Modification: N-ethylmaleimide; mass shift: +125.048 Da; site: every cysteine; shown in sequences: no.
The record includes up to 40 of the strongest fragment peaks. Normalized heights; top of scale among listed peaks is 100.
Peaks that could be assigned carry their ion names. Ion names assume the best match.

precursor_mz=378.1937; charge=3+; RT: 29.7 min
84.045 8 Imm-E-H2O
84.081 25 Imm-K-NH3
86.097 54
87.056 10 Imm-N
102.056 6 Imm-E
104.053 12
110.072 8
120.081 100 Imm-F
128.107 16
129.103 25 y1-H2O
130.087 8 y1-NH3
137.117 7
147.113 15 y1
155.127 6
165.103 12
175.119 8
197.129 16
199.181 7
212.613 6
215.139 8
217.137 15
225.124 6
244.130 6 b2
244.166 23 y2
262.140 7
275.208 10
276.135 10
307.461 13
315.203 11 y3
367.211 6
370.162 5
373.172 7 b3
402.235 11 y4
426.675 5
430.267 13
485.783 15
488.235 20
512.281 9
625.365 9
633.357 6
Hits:
1. KDEPNFSAPK (secure, 99%)
Modified residues: none
Theoretical neutral mass: 1131.5560 Da
Error: +2.8 ppm
Cleavages seen: 6 of 9
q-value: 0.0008
Source protein: Nuclear pore complex protein Nup50 (Nup50, Q7K0D8)
Stretches of unproven order: K1-D2, P4-F6

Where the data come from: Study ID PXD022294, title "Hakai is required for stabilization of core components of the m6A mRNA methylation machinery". This sample is of Drosophila melanogaster origin. Conditions of this sample: strain: S2R+; material: cells; silac mix: Hakai knockdown (heavy) vs lacZ control knockdown (light), forward. Digest: trypsin. The mass spectrometer used was Q Exactive Plus, with HCD as the fragmentation method.